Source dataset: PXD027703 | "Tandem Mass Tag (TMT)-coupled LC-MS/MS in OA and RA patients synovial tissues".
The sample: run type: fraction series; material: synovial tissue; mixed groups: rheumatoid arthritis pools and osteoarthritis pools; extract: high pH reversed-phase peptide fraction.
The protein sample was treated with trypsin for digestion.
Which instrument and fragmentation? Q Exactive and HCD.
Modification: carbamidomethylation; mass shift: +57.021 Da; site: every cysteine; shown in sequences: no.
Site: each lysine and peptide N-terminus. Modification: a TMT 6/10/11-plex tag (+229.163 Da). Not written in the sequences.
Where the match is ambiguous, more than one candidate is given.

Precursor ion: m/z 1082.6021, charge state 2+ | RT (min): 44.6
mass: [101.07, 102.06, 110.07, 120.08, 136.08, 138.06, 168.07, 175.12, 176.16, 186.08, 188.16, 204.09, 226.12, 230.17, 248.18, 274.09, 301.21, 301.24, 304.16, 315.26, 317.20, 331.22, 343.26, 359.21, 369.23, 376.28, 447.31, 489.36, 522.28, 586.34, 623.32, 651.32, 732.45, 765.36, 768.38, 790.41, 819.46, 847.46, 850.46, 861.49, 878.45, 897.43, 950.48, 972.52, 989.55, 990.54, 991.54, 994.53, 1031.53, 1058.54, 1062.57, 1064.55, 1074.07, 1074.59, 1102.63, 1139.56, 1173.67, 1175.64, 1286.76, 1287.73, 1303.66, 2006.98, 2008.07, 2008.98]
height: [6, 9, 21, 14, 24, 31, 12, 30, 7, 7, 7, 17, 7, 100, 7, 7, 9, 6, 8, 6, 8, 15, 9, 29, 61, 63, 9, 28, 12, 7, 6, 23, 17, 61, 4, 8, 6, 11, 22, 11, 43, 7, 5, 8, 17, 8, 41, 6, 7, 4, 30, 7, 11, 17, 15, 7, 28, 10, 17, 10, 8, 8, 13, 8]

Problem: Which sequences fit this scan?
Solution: EYENIIALQENELK
Probability correct: 99%

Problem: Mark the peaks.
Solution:
230.17: tag ion
376.28: y1+
765.36: b4+
878.45: b5+
991.54: b6+
1062.57: b7+
359.21: b1+
1173.67: y8+
489.36: y2+
136.08: imm(Y)
651.32: b3+
850.46: a5+
732.45: y4+
989.55: y6+
1286.76: y9+
331.22: a1+
1102.63: y7+
522.28: b2+
861.49: y5+
1175.64: b8+
102.06: imm(E)
972.52: y6-NH3+
623.32: a3+
101.07: imm(Q)

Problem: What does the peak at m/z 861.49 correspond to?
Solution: m/z 861.49 is assigned as y5+, that is, the last 5 residues (ENELK), charge 1+.

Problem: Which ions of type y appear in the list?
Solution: y1, y2, y4, y5, y6, y7, y8 and y9.

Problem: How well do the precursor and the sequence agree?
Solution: Calculated m/z 1082.5987 implies an error of +3.1 ppm.